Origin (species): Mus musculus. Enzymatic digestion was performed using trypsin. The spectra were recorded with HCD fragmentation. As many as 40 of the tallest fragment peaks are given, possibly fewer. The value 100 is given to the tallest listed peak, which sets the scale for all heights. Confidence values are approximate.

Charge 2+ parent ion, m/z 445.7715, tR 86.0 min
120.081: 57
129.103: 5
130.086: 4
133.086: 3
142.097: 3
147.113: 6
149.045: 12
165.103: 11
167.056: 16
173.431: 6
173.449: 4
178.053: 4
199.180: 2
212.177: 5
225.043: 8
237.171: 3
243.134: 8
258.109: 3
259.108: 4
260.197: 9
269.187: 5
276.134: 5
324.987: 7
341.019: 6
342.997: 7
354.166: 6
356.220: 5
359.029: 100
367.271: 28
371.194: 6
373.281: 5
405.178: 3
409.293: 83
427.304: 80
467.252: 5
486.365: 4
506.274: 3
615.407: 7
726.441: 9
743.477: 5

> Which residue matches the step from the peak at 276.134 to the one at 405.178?
The peaks are 129.044 apart, matching glutamate (E) with residue mass 129.043.

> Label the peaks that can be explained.
147.113: y1 +K
260.197: y2 +L
373.281: y3 +L
486.365: y4 +L
615.407: y5 +E
276.134: b2 +FQ
405.178: b3 +E
129.103: y1-18
130.086: y1-17
726.441: y6-17
259.108: b2-17
356.220: int. ELL
371.194: int. QEL
120.081: imm(F)

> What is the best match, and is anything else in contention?
FQELLLK 0.99

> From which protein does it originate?
PIH1 domain-containing protein 1 (Pih1d1, Q9CQJ2), residues 24 to 30.